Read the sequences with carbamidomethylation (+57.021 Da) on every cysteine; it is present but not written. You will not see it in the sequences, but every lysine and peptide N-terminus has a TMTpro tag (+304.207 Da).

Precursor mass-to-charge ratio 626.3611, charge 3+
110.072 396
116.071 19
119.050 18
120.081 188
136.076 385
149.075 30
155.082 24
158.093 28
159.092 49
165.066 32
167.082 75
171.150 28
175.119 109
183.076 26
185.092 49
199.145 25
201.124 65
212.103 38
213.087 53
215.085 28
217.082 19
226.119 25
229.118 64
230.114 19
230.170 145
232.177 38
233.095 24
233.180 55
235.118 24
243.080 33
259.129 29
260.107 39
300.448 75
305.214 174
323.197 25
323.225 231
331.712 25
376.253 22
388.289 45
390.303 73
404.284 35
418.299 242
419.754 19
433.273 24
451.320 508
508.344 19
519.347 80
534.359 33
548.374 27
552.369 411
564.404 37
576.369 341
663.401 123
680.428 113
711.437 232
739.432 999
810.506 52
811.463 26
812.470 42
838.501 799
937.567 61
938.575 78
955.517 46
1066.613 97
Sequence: ITGYVVEMQTK
Confidence: 99%
Other candidates: none in contention
Matched intensity: 70%
Protein: Titin (TTN, Q8WZ42)
Position in protein: 26254-26264
Organism: Homo sapiens
Assignments:
451.320 y1
552.369 y2
680.428 y3
811.463 y4
418.299 b1
519.347 b2
576.369 b3
739.432 b4
838.501 b5
937.567 b6
1066.613 b7
534.359 y2-H2O
663.401 y3-NH3
331.712 y3-H2O^2
390.303 a1
548.374 a3
711.437 a4
810.506 a5
171.150 VV-CO internal
199.145 VV internal
201.124 VE-CO internal
212.103 QT-H2O internal
229.118 VE internal
230.114 QT internal
260.107 MQ internal
136.076 imm(Y)
305.214 cleaved tag

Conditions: Sampled organism(s): Homo sapiens. Enzyme: trypsin. The mass spectrometer used for acquisition was Q Exactive HF-X. Fragment m/z values are singly charged equivalents where a charge could be assigned, and as recorded otherwise.